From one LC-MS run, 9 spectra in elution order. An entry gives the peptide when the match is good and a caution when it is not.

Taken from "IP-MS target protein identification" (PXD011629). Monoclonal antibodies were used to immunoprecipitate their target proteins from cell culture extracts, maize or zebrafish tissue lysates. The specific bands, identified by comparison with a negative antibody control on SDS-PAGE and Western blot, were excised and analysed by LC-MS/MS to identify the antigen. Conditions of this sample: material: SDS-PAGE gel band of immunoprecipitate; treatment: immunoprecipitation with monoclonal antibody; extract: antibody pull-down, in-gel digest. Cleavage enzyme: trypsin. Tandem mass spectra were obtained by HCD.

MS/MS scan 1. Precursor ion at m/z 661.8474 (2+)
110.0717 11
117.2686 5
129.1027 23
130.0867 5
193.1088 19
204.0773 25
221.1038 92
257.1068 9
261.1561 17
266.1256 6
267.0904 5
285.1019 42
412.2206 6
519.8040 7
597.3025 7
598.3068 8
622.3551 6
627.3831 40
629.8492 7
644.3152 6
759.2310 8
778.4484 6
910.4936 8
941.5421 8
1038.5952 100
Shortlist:
#1 M(+15.99)HPGEKPLGVNK, 90%
Molecular formula: C57H95N17O17S | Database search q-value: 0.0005 | Residues whose order the peaks leave open: M1-H2, G4-K6, P7-V10, N11-K12
Fragment ions:
mz,ion
110.0717,immonium H
129.1027,y1-H2O
130.0867,y1-NH3
221.1038,b2-CH4SO
257.1068,a2
261.1561,y2
267.0904,b2-H2O
285.1019,b2
412.2206,int. PGEK
519.8040,y10^2+
622.3551,int. PGEKPL
627.3831,y6
629.8492,parent-CH4SO^2+
941.5421,y9
1038.5952,y10

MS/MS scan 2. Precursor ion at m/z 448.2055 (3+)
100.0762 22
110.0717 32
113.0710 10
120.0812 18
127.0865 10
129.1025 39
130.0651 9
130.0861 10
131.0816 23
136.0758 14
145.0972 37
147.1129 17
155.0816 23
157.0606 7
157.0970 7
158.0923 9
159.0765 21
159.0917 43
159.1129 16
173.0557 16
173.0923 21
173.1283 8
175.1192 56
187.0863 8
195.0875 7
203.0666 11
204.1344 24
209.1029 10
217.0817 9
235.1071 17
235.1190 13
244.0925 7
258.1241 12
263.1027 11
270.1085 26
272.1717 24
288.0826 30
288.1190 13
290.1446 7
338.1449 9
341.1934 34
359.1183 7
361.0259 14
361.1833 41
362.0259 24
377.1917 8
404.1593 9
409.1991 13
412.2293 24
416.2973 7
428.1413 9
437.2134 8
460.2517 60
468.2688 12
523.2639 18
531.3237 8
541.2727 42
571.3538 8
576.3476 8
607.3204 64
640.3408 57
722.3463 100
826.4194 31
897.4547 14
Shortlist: no confident match

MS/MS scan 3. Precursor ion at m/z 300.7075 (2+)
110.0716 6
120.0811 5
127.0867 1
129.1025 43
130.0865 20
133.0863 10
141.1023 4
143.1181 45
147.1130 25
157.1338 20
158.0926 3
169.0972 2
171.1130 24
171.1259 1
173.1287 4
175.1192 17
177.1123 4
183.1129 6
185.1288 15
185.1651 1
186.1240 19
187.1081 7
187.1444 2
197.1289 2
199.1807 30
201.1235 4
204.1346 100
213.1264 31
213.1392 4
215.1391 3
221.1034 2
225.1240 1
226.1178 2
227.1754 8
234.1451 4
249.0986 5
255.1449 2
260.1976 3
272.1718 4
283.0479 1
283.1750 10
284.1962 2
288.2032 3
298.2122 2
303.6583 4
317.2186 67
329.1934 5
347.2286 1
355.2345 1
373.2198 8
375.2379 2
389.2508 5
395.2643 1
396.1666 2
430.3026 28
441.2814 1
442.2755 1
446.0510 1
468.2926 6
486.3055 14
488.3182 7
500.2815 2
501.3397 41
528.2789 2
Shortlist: not identified

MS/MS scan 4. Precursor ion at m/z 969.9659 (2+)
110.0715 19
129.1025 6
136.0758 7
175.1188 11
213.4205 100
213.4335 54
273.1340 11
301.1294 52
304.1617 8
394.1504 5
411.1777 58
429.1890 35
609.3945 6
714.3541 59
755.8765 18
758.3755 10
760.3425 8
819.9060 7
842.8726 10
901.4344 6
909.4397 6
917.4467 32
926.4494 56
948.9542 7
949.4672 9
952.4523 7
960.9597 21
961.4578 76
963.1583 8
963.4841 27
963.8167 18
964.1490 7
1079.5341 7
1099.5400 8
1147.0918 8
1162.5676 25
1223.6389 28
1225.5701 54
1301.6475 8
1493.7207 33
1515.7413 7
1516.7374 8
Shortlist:
#1 HYQPYAPPRDFAAYRS, 90%
Molecular formula: C90H123N25O24 | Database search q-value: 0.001 | Residues whose order the peaks leave open: P4-A6, P7-D10, F11-R15
Fragment ions:
mz,ion
110.0715,immonium H
136.0758,immonium Y
273.1340,a2
301.1294,b2
411.1777,b3-H2O
429.1890,b3
714.3541,y6
755.8765,y13^2+
760.3425,b6
819.9060,y14^2+
901.4344,y15^2+
917.4467,b15^2+
960.9597,parent-H2O^2+
961.4578,parent-NH3^2+
1162.5676,y10-NH3
1225.5701,b10
1493.7207,y13-NH3

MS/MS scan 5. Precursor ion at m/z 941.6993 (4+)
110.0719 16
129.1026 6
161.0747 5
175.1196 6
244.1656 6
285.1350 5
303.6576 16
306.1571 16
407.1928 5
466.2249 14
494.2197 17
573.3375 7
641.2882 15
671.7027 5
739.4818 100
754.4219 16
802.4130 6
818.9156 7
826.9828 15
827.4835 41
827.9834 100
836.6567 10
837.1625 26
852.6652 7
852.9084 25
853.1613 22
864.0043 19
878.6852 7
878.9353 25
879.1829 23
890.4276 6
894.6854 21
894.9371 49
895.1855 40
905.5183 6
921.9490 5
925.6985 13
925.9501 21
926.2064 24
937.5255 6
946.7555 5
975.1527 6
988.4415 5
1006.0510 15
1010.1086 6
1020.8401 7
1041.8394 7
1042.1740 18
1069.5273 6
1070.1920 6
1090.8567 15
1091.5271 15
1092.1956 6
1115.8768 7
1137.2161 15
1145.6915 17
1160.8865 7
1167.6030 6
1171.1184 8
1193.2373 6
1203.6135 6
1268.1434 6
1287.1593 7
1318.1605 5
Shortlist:
#1 GMPAHFSDSAQTEAC(+57.02)YHM(+15.99)LSRPQPPPDPLLLQR, 90%
Molecular formula: C163H251N47O50S3 | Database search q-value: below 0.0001 | Residues whose order the peaks leave open: G1-M2, P3-H5, S7-Q11, T12-E13, C15-Y16, L19-Q23, P24-D27, P28-Q32
Fragment ions:
mz,ion
110.0719,immonium H
161.0747,a2
175.1196,y1
306.1571,int. PAH
407.1928,int. PPPD
466.2249,a5
494.2197,b5
573.3375,y10^2+
641.2882,b6
739.4818,y6
802.4130,y20^3+
864.0043,y15^2+
894.6854,y31^4+
894.9371,y31^4+ iso1
895.1855,y31^4+ iso2
905.5183,y16-CH4SO^2+
925.6985,parent-CH4SO^4+
925.9501,parent-CH4SO^4+ iso1
926.2064,parent-CH4SO^4+ iso2
937.5255,y16^2+
1006.0510,y17^2+
1041.8394,y27^3+
1042.1740,y27^3+ iso1
1090.8567,y28^3+
1167.6030,y19^2+
1318.1605,y22^2+

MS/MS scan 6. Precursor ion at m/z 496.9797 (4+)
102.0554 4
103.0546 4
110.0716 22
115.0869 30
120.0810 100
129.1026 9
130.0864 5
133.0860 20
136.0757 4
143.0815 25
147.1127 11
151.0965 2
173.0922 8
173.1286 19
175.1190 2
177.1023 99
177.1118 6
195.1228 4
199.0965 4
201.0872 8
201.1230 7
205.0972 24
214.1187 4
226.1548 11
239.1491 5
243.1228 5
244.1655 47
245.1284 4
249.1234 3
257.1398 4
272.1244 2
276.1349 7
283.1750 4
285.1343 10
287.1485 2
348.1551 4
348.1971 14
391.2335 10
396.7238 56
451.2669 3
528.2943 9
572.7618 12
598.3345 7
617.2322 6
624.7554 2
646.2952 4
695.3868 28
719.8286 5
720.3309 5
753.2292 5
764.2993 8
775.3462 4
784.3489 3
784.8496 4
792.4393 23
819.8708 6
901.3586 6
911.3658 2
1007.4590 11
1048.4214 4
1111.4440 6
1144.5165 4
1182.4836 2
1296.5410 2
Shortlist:
#1 GFAAAEFFHSNYDHFPK, 99%
Molecular formula: C95H121N23O25 | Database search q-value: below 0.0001 | Residues whose order the peaks leave open: G1-F2, S10-D13
Fragment ions:
mz,ion
102.0554,immonium E
110.0716,immonium H
115.0869,int. AA-CO
120.0810,immonium F
129.1026,y1-H2O
130.0864,y1-NH3
136.0757,immonium Y
143.0815,int. AA
147.1127,y1
173.0922,int. AE-CO
177.1023,a2
201.0872,int. AE
205.0972,b2
214.1187,int. AAA
226.1548,y2-H2O
244.1655,y2
245.1284,int. FP
257.1398,int. FH-CO
272.1244,int. AAE
276.1349,b3
285.1343,int. FH
348.1551,int. AEF
391.2335,y3
528.2943,y4
572.7618,y9^2+
646.2952,y10^2+
719.8286,y11^2+
720.3309,y11^2+ iso1
775.3462,y12-H2O^2+
784.3489,y12^2+
784.8496,y12^2+ iso1
819.8708,y13^2+
1007.4590,y8
1144.5165,y9
Another precursor seems to contribute: SLPPFIYR, charge 2, m/z 496.78; its peaks: y1 175.1190, b2 201.1230, y3 451.2669, y4 598.3345, y5 695.3868, y6 792.4393

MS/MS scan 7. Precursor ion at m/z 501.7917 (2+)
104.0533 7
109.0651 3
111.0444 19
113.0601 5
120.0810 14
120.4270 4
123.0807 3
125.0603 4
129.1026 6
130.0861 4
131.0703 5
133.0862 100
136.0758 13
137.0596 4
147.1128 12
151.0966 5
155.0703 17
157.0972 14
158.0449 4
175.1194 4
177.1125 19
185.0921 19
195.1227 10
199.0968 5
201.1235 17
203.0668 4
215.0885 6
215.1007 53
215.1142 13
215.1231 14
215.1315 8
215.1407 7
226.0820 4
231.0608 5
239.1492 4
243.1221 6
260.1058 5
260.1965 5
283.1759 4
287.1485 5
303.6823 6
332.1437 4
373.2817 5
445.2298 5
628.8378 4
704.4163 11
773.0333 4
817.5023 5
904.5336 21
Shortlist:
#1 DVRQMLLK, 30%
Fragment ions:
mz,ion
104.0533,immonium M
129.1026,y1-H2O
130.0861,y1-NH3
147.1128,y1
215.1007,b2
260.1965,y2
373.2817,y3

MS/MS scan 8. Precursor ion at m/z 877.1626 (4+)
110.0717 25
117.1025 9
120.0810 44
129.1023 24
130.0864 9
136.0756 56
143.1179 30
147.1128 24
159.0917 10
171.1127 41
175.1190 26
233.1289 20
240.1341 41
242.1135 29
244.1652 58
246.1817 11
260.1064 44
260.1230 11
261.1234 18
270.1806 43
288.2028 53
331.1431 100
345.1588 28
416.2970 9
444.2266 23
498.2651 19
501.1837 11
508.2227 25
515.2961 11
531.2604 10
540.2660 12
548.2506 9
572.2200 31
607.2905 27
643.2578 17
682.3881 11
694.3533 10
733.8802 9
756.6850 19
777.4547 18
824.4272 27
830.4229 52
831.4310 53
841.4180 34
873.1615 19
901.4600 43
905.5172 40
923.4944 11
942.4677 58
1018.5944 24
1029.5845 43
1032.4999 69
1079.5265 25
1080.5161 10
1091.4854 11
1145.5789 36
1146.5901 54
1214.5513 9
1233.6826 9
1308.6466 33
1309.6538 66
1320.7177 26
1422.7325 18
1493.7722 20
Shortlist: no reliable match

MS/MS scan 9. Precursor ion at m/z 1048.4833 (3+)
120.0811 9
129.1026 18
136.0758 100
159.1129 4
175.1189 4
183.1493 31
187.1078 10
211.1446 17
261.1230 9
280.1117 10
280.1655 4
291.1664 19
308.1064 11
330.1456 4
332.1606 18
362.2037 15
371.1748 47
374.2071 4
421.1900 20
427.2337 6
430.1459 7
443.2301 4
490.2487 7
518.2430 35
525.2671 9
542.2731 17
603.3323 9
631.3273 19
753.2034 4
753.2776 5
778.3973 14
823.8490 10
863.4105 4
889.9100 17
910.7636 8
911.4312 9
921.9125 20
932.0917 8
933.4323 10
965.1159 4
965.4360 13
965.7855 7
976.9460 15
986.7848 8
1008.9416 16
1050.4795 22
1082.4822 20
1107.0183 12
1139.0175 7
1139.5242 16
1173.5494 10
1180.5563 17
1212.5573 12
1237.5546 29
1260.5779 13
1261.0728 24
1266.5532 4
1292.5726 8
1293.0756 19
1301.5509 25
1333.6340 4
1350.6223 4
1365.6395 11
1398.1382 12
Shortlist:
#1 VSYPLC(+57.02)FIFSSPVGC(+57.02)KPEQQM(+15.99)M(+15.99)YAGSK, 99%
Molecular formula: C139H211N33O42S4 | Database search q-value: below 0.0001 | Residues whose order the peaks leave open: V1-S2, P4-L5, P12-V13, G14-K16, P17-M22, G25-K27
Fragment ions:
mz,ion
120.0811,immonium F
129.1026,y1-H2O
136.0758,immonium Y
159.1129,a2
187.1078,b2
291.1664,y3
332.1606,b3-H2O
362.2037,y4
371.1748,int. PLC(+57.02)
374.2071,int. YPL
421.1900,int. LC(+57.02)F
518.2430,int. PLC(+57.02)F
525.2671,y5
542.2731,int. PVGC(+57.02)K
631.3273,int. PLC(+57.02)FI
778.3973,int. PLC(+57.02)FIF
823.8490,y14^2+
889.9100,y16-CH4SO^2+
921.9125,y16^2+
932.0917,y24^3+
933.4323,y17-CH4SO^2+
965.4360,y17^2+
976.9460,y18-CH4SO^2+
1008.9416,y18^2+
1050.4795,y19-CH4SO^2+
1082.4822,y19^2+
1107.0183,y20-CH4SO^2+
1139.0175,y20^2+
1139.5242,y20^2+ iso1
1180.5563,y21-CH4SO^2+
1212.5573,y21^2+
1237.5546,y11-CH4SO
1260.5779,y22-CH4SO^2+
1261.0728,y22-CH4SO^2+ iso1
1292.5726,y22^2+
1293.0756,y22^2+ iso1
1301.5509,y11
1365.6395,y12-CH4SO